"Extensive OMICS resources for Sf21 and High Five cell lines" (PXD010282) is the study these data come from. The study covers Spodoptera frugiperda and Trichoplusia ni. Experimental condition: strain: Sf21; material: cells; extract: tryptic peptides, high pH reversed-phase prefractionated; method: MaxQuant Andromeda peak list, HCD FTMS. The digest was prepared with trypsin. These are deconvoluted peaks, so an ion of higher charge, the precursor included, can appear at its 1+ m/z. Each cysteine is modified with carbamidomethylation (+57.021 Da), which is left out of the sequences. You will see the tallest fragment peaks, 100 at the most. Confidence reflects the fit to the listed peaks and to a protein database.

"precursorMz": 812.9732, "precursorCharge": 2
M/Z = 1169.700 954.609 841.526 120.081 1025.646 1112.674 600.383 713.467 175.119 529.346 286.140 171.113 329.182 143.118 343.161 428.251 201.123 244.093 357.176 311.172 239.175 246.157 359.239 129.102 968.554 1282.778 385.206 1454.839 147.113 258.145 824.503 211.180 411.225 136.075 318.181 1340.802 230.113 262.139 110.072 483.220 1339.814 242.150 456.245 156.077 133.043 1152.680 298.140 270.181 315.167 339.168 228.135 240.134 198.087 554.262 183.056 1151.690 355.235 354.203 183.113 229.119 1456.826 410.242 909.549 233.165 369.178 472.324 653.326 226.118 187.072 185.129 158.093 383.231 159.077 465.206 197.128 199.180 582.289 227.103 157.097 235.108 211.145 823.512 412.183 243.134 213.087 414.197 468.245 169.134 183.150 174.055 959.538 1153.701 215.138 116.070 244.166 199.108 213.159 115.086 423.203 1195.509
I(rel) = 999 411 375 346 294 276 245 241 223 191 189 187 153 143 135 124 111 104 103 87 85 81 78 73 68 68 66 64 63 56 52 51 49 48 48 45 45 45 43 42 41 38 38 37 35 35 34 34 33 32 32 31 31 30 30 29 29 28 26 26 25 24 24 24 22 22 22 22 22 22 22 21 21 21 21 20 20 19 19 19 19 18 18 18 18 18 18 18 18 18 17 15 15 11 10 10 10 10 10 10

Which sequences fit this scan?
VADGLGSALQLAGLLAR
Confidence in the match: very strong, 99%

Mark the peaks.
mz,ion
175.119,y(1)
246.157,y(2)
359.239,y(3)
472.324,y(4)
529.346,y(5)
600.383,y(6)
713.467,y(7)
841.526,y(8)
954.609,y(9)
1025.646,y(10)
1112.674,y(11)
1169.700,y(12)
1282.778,y(13)
1339.814,y(14)
1454.839,y(15)
171.113,b(2)
286.140,b(3)
343.161,b(4)
456.245,b(5)
158.093,y(1)-17
824.503,y(8)-17
1151.690,y(12)-18
1152.680,y(12)-17
582.289,b(7)-18
653.326,b(8)-18
143.118,a(2)
258.145,a(3)
315.167,a(4)
428.251,a(5)
159.077,int SA
185.129,int AL
187.072,int AD
228.135,int GLG
242.150,int LQ
244.093,int ADG
329.182,int LGSA
355.235,int LQL
357.176,int ADGL

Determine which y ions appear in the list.
y1, y2, y3, y4, y5, y6, y7, y8, y9, y10, y11, y12, y13, y14 and y15.